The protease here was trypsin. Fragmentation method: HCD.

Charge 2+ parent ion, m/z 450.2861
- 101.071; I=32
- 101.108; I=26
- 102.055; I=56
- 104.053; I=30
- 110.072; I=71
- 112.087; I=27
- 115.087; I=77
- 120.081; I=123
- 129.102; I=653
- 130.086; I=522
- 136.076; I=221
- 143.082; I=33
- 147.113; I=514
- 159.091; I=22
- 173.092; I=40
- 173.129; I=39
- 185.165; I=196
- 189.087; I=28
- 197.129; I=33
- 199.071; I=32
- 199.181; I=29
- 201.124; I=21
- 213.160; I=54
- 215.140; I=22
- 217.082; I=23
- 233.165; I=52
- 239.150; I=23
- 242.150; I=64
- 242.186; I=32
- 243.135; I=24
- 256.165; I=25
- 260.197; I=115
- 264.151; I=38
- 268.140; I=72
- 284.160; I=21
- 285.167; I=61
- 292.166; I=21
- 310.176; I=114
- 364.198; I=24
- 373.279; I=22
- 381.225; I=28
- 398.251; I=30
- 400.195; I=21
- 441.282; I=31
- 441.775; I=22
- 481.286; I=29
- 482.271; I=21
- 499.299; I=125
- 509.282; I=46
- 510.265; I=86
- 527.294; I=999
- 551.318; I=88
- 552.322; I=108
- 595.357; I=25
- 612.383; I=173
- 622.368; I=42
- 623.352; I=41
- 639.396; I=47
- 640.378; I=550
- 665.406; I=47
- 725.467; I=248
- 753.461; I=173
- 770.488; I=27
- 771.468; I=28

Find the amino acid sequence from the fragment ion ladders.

Neutral mass 898.558 Da (precursor m/z 450.2861, 2+).

The y ladder begins at 19.018 (water plus a proton) and is read from the C-terminus:
y1 147.113: +128.095 = K
y2 260.197: +113.084 = L/I
y3 373.279: +113.082 = L/I
Interval from the last y ion to the full peptide (MH+): 526.29 = a stretch that the mass alone does not identify

b ions read from the N-terminal end; the starting point is a proton (1.007):
b2 285.167: +284.160 = possibly Q + R (order not shown)
b3 398.251: +113.084 = L/I
b4 527.294: +129.043 = E
b5 640.378: +113.084 = L/I
b6 753.461: +113.083 = L/I
Spacing between the final b ion and MH+ minus water: 128.09 = K

That gives (284.160 Da)LELLK; these steps do not settle the rest. I and L are not distinguished.

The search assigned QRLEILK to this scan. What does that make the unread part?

284.160 = QR (calculated 284.160)
Peptide mass: 898.560 Da (calculated).

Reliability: highly likely
Alternatives: QRLELLK, less likely
Identified fragments under the best match: 147.113 y1 +K | 260.197 y2 +L | 373.279 y3 +I | 285.167 b2 +QR | 398.251 b3 +L | 527.294 b4 +E | 264.151 b4^2 | 640.378 b5 +I | 753.461 b6 +L | 129.102 y1-H2O | 130.086 y1-NH3 | 242.186 y2-H2O | 268.140 b2-NH3 | 381.225 b3-NH3 | 509.282 b4-H2O | 510.265 b4-NH3 | 622.368 b5-H2O | 623.352 b5-NH3 | 101.071 a1 | 499.299 a4 | 612.383 a5 | 725.467 a6 | 441.282 prec-H2O^2 | 441.775 prec-NH3^2 | 215.140 internal LE-CO | 243.135 internal LE | 101.108 immonium K | 102.055 immonium E | 112.087 immonium R-NH3